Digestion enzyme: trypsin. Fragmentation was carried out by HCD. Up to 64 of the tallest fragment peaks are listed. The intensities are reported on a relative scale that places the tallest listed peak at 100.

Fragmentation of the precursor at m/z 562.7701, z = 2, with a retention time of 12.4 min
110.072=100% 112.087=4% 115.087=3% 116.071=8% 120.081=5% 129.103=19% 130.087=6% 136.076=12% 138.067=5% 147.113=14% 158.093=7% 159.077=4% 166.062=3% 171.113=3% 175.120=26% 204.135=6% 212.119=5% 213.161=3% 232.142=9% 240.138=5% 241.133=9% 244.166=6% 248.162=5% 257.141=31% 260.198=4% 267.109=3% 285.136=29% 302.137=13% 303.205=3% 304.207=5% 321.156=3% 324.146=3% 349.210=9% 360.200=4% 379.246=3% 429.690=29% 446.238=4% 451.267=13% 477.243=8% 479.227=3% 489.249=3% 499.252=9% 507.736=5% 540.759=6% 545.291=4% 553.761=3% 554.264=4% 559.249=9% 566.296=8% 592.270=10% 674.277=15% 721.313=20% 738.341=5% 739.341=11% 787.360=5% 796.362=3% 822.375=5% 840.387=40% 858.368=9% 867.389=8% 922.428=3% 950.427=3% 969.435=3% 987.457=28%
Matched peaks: 175.120 -> y1 +R | 451.267 -> y3 +LY | 566.296 -> y4 +D | 738.341 -> y6 +GN(+0.98) | 867.389 -> y7 +E | 559.249 -> b5 | 674.277 -> b6 +D | 787.360 -> b7 +L | 950.427 -> b8 +Y | 158.093 -> y1-NH3 | 321.156 -> y2-NH3 | 721.313 -> y6-NH3 | 241.133 -> b2-NH3 | 922.428 -> a8 | 553.761 -> prec-H2O++ | 554.264 -> prec-NH3++ | 112.087 -> imm R-NH3 | 136.076 -> imm Y
Best candidate: TREGN(+0.98)DLYR [near certain, 98%]
Precursor mass error: -0.1 ppm; Share of listed intensity explained: 24%; Observed mass: 1123.526 Da; Order taken from the database: T1-R2, G4-N5